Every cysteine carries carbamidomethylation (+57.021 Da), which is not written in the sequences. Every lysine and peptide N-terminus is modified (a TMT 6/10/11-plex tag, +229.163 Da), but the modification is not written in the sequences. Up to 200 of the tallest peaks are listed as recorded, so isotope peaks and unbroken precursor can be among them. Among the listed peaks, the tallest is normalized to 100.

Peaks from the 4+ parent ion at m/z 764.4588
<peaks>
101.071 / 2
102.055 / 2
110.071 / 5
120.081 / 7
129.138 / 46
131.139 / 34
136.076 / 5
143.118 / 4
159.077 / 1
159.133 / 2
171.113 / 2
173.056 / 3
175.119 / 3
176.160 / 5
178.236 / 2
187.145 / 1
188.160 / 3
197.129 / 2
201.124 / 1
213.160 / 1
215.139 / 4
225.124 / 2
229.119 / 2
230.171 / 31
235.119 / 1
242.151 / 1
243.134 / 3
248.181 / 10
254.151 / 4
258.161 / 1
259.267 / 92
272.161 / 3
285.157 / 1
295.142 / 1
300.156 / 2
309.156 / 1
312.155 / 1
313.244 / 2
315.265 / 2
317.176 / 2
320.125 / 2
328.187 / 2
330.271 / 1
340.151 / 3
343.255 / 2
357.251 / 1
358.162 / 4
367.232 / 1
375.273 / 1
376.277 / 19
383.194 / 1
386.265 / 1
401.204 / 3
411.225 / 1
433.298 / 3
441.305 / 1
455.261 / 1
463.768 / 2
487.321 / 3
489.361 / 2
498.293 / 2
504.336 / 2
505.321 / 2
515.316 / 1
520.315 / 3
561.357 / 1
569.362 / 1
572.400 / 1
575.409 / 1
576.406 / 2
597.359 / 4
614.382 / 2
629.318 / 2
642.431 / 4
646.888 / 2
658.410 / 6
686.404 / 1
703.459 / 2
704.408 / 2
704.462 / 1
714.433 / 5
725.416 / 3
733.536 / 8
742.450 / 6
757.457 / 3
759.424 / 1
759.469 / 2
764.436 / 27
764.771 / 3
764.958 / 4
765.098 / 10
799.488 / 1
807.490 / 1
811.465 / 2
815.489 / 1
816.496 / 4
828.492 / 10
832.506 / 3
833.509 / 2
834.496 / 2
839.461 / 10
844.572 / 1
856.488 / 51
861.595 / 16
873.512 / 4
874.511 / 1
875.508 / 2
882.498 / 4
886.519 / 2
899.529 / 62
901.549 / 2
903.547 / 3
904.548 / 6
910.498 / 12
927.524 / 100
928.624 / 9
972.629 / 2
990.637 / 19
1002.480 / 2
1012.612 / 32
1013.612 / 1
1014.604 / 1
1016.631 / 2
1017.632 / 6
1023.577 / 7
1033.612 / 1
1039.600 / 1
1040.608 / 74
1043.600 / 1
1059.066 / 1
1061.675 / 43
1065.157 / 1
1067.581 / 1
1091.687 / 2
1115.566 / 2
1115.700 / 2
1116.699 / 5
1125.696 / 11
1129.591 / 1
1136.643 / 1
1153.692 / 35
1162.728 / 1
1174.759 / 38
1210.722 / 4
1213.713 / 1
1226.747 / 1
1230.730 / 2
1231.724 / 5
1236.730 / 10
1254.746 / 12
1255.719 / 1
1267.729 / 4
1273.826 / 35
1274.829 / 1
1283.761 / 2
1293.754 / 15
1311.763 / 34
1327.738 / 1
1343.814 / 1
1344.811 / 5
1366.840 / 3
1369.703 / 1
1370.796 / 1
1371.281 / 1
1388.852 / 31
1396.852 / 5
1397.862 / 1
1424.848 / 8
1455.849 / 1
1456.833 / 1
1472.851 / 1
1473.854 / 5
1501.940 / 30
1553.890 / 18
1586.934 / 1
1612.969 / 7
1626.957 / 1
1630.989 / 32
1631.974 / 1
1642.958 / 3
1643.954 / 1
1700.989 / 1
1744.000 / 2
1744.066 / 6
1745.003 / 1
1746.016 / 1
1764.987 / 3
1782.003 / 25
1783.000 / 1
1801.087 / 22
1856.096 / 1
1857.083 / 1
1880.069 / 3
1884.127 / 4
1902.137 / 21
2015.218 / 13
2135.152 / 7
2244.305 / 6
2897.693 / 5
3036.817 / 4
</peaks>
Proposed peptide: REVQNAILTGIELDVLAEQKK
P(correct): 99%
Mods: only the fixed ones
Formula: C127[13C]12H239N32[15N]3O40
Precursor mass error: +0.1 ppm
Cleavages seen: 19 of 20
Species: Bacillus subtilis
Identified fragments: [(101.071, "imm(Q)"), (102.055, "imm(E)"), (129.138, "reporter"), (131.139, "reporter"), (143.118, "internal-GI-CO"), (159.077, "internal-TG"), (171.113, "internal-GI"), (187.145, "internal-LT-CO"), (197.129, "internal-LT-H2O"), (201.124, "internal-EV-CO"), (213.160, "internal-VL"), (215.139, "internal-LT"), (225.124, "internal-IE-H2O"), (229.119, "internal-EV"), (230.171, "tag ion"), (243.134, "internal-IE"), (254.151, "internal-LTG-H2O"), (258.161, "b2²⁺"), (272.161, "internal-LTG"), (300.156, "internal-GIE"), (328.187, "internal-LDV"), (340.151, "internal-ELD-H2O"), (358.162, "internal-ELD"), (376.277, "y1"), (401.204, "internal-TGIE"), (455.261, "b6-H2O²⁺"), (487.321, "a2"), (498.293, "b2-NH3"), (515.316, "b2"), (597.359, "b3-NH3"), (614.382, "b3"), (686.404, "internal-AEQK"), (704.408, "b11-NH3²⁺"), (725.416, "b4-NH3"), (733.536, "y2"), (742.450, "b4"), (828.492, "a5"), (839.461, "b5-NH3"), (844.572, "y3-NH3"), (856.488, "b5"), (861.595, "y3"), (882.498, "b14-H2O²⁺"), (899.529, "a6"), (910.498, "b6-NH3"), (927.524, "b6"), (972.629, "y4-H2O"), (990.637, "y4"), (1012.612, "a7"), (1013.612, "a7 iso1"), (1023.577, "b7-NH3"), (1040.608, "b7"), (1061.675, "y5"), (1125.696, "a8"), (1153.692, "b8"), (1174.759, "y6"), (1226.747, "a9"), (1236.730, "b9-H2O"), (1254.746, "b9"), (1273.826, "y7"), (1274.829, "y7 iso1"), (1283.761, "a10"), (1293.754, "b10-H2O"), (1311.763, "b10"), (1388.852, "y8"), (1396.852, "a11"), (1397.862, "a11 iso1"), (1424.848, "b11"), (1501.940, "y9"), (1553.890, "b12"), (1612.969, "y10-H2O"), (1630.989, "y10"), (1744.066, "y11"), (1764.987, "b14-NH3"), (1782.003, "b14"), (1783.000, "b14 iso1"), (1801.087, "y12"), (1884.127, "y13-H2O"), (1902.137, "y13"), (2015.218, "y14")]

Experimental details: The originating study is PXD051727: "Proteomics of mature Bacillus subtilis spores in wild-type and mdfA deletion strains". organism=Bacillus subtilis PY79. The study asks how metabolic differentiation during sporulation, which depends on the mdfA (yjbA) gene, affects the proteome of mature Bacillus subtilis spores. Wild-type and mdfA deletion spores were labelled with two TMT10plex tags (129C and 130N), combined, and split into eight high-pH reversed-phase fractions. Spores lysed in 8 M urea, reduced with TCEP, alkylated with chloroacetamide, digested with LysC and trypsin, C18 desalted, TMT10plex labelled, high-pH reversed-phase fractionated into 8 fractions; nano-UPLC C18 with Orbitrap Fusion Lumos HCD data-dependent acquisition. Recorded for this sample: strain: PY79; material: mature spores; extract: high pH reversed-phase peptide fraction; fraction: 5. The proteins underwent trypsin digestion.